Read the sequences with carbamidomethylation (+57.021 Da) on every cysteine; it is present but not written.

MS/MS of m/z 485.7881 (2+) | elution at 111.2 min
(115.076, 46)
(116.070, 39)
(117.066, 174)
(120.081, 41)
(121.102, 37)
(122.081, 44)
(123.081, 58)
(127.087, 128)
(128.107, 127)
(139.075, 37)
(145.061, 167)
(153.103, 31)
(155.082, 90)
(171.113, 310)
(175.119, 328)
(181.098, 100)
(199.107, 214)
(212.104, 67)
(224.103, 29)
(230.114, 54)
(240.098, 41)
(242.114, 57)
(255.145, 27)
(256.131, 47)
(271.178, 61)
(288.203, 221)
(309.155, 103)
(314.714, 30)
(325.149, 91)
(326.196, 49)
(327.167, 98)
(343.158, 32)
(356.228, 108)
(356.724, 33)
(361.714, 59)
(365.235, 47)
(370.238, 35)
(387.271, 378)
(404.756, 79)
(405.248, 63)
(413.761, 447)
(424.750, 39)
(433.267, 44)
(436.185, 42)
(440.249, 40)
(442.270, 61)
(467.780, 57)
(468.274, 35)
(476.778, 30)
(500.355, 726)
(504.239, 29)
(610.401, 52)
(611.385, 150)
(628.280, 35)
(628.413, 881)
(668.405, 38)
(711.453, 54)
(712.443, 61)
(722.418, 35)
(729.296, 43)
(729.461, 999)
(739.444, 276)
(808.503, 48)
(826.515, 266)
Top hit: SGPTQLVLR
Conf.: 0.99
Cleavages seen: 8 of 8 | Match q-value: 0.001 | Protein match: F-box-like/WD repeat-containing protein TBL1XR1 (Tbl1xr1, Q8BHJ5) | Position in protein: 204-212 | Neutral mass: 969.562 Da | Peptide ends: one end was not made by the enzyme | Order taken from the database: none
Fragment matches: 117.07 (a(2)), 127.09 (internal-GP-CO), 145.06 (b(2)), 155.08 (internal-GP), 171.11 (internal-PT-CO), 175.12 (y(1)), 181.10 (internal-PT-H2O), 199.11 (internal-PT), 212.10 (internal-TQ-H2O), 224.10 (b(3)-H2O), 230.11 (internal-TQ), 242.11 (b(3)), 256.13 (internal-GPT), 271.18 (y(2)-NH3), 288.20 (y(2)), 309.16 (internal-PTQ-H2O), 314.71 (y(5)^2), 325.15 (b(4)-H2O), 327.17 (internal-PTQ), 343.16 (b(4)), 356.23 (y(6)-H2O^2), 356.72 (y(6)-NH3^2), 365.24 (y(6)^2), 387.27 (y(3)), 404.76 (y(7)-H2O^2), 405.25 (y(7)-NH3^2), 413.76 (y(7)^2), 433.27 (y(8)-H2O^2), 440.25 (internal-PTQL), 442.27 (y(8)^2), 476.78 (prec-H2O^2), 500.36 (y(4)), 611.39 (y(5)-NH3), 628.41 (y(5)), 711.45 (y(6)-H2O), 729.46 (y(6)), 808.50 (y(7)-H2O), 826.52 (y(7))

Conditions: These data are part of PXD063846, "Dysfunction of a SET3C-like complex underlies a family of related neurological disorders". The sample was prepared from Mus musculus. The sample: strain: Flp-In T-REx 293; material: cells; genotype: TBLR1 knockout; treatment: bait: wild-type TBLR1-mCherry. The proteins were cleaved with trypsin. Dissociation method: HCD.